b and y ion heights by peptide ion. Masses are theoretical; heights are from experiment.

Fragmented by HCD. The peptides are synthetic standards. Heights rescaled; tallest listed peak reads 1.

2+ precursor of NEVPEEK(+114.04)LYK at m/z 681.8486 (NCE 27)
147.113	0.010 y1
244.093	0.450 b2
310.176	0.010 y2
343.161	0.280 b3
510.772	0.180 y7 2+
560.306	0.080 y8 2+
665.398	0.010 y4
794.441	0.020 y5
923.483	0.020 y6
1020.536	1.000 y7
1119.604	0.110 y8

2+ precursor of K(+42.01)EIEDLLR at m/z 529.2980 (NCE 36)
175.119	0.200 y1
288.203	0.060 y2
300.155	0.330 b2
401.287	0.310 y3
413.239	0.070 b3
516.314	0.200 y4
645.357	0.400 y5
657.309	0.010 b5
758.441	1.000 y6
887.483	0.430 y7

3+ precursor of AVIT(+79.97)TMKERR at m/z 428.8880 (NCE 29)
166.114	0.100 y2 2+
171.113	1.000 b2
175.119	0.600 y1
294.682	0.060 y4 2+
331.220	0.390 y2
360.203	0.210 y5 2+
410.727	0.800 y6 2+
501.234	0.060 y7 2+
557.776	0.280 y8 2+
588.358	0.090 y4
607.310	0.540 y9 2+

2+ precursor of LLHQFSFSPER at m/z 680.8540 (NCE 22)
175.119	0.030 y1
227.175	0.020 b2
364.234	0.200 b3
401.214	0.050 y3
488.246	0.060 y4
492.293	0.120 b4
567.770	1.000 y9 2+
624.312	0.080 y10 2+
635.315	0.040 y5
639.361	0.080 b5
722.347	0.150 y6
726.393	0.020 b6
869.415	0.200 y7
873.462	0.030 b7
960.494	0.030 b8
997.474	0.200 y8
1134.533	0.050 y9
1186.589	0.020 b10

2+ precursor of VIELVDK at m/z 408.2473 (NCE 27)
147.113	0.070 y1
213.160	0.210 b2
262.140	0.280 y2
342.202	0.050 b3
358.713	0.030 y6 2+
361.208	0.180 y3
455.286	0.020 b4
474.292	0.190 y4
603.335	1.000 y5
716.419	0.420 y6

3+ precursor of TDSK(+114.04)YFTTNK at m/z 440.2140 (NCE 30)
131.081	0.020 y2 2+
147.113	0.260 y1
217.082	0.470 b2
261.156	0.460 y2
273.630	0.030 b4 2+
305.663	0.050 y5 2+
355.161	0.040 b5 2+
362.203	0.440 y3
463.251	1.000 y4
546.252	0.050 b4
610.320	0.620 y5
709.315	0.130 b5
773.383	0.430 y6

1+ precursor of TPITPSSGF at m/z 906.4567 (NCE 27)
166.086	0.010 y1
199.108	0.050 b2
223.108	0.010 y2
310.140	0.050 y3
312.192	0.110 b3
397.172	0.030 y4
413.239	0.340 b4
494.225	1.000 y5
510.292	0.010 b5
595.272	0.330 y6
597.324	0.040 b6
684.356	0.040 b7
708.356	0.010 y7
741.378	0.030 b8
805.409	0.060 y8

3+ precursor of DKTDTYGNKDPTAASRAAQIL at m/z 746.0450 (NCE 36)
132.102	0.260 y1
173.092	0.020 b3 2+
244.129	0.550 b2
245.186	0.180 y2
345.177	0.220 b3
373.245	0.020 y3
460.204	0.200 b4
512.241	0.090 b9 2+
549.817	0.080 y11 2+
561.251	0.190 b5
569.754	0.230 b10 2+
618.281	0.020 b11 2+
668.804	0.030 b12 2+
671.420	0.040 y6
724.315	0.070 b6
728.399	0.030 y14 2+
739.842	0.020 b14 2+
756.910	0.040 y15 2+
758.452	0.190 y7
781.336	0.050 b7
829.489	0.380 y8
838.442	0.050 y16 2+
861.408	0.030 b16 2+
888.966	0.050 y17 2+
895.379	0.280 b8
900.526	0.460 y9
932.445	0.110 b18 2+
946.479	0.070 y18 2+
996.474	0.290 b19 2+
997.003	0.310 y19 2+
1001.574	0.250 y10
1023.474	0.080 b9
1053.016	0.030 b20 2+
1098.627	1.000 y11
1138.501	0.150 b10
1213.654	0.150 y12

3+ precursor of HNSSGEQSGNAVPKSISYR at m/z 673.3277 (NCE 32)
175.119	0.030 y1
252.109	0.170 b2
339.141	0.020 b3
370.652	0.020 b7 2+
377.216	0.010 y6 2+
414.168	0.030 b8 2+
425.214	0.040 y3
425.743	0.250 y7 2+
426.173	0.010 b4
475.277	0.020 y8 2+
483.195	0.020 b5
499.700	0.070 b10 2+
535.218	0.400 b11 2+
538.298	0.030 y4
596.328	0.010 y11 2+
612.237	0.060 b6
625.330	0.160 y5
639.844	0.010 y12 2+
703.873	0.020 y13 2+
740.296	0.080 b7
753.425	0.050 y6
768.394	0.010 y14 2+
796.905	0.020 y15 2+
827.328	0.030 b8
840.421	0.030 y16 2+
850.478	1.000 y7
883.937	0.100 y17 2+
940.958	0.090 y18 2+
949.547	0.070 y8
998.392	0.060 b10
1020.584	0.040 y9
1069.429	0.160 b11
1134.627	0.010 y10
1168.498	0.080 b12
1191.648	0.020 y11
1278.680	0.020 y12

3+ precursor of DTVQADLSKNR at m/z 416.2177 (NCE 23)
175.119	0.020 y1
217.082	0.190 b2
309.190	0.040 y5 2+
316.150	0.010 b3
366.704	0.030 y6 2+
402.222	0.240 y7 2+
417.257	0.020 y3
466.251	0.660 y8 2+
504.289	0.050 y4
515.786	1.000 y9 2+
566.309	0.040 y10 2+
617.373	0.030 y5
732.400	0.050 y6
803.437	0.100 y7

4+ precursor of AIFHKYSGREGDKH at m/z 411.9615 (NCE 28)
156.077	0.740 y1
185.128	0.100 b2
284.172	0.090 y2
392.863	0.020 y10 3+
399.696	0.010 y7 2+
438.550	0.370 y11 3+
443.212	0.070 y8 2+
454.558	0.020 b12 3+
487.573	1.000 y12 3+
497.256	0.030 b13 3+
524.744	0.170 y9 2+
525.267	0.260 y13 3+
588.791	0.330 y10 2+
657.321	0.050 y11 2+
681.333	0.010 b12 2+
730.855	0.010 y12 2+
885.417	0.010 y8
1048.481	0.010 y9

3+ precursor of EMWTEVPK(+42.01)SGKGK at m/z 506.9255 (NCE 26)
147.113	0.030 y1
204.134	0.030 y2
261.090	0.110 b2
372.224	0.940 y7 2+
389.251	0.010 y4
421.758	0.420 y8 2+
447.170	0.020 b3
476.283	0.150 y5
486.280	0.290 y9 2+
536.803	1.000 y10 2+
548.217	0.020 b4
629.843	0.830 y11 2+
695.363	0.040 y12 2+
743.441	0.830 y7
776.328	0.010 b6
842.509	0.120 y8
971.552	0.080 y9
1072.600	0.030 y10

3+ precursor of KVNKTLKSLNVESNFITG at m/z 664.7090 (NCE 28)
177.087	0.740 y2
228.171	0.010 b2
290.171	0.030 y3
342.214	0.020 b3
437.239	0.050 y4
470.309	0.020 b4
506.829	0.020 b9 2+
563.851	0.020 b10 2+
571.356	0.020 b5
613.385	0.060 b11 2+
677.906	0.090 b12 2+
684.440	0.040 b6
721.422	0.060 b13 2+
778.444	0.660 b14 2+
851.978	1.000 b15 2+
908.520	0.320 b16 2+
1012.651	0.020 b9
1126.694	0.020 b10
1225.763	0.020 b11

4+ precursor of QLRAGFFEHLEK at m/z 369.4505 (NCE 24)
147.113	0.267 y1
263.653	0.267 y4 2+
268.141	0.067 y6 3+
276.155	0.133 y2
317.164	0.133 y7 3+
328.174	0.120 y5 2+
389.239	0.333 y3
401.708	1.000 y6 2+
411.884	0.173 y10 3+
443.563	0.147 b11 3+
449.579	0.307 y11 3+
475.248	0.200 b8 2+
503.753	0.120 y8 2+
526.298	0.507 y4
655.341	0.333 y5
802.409	0.200 y6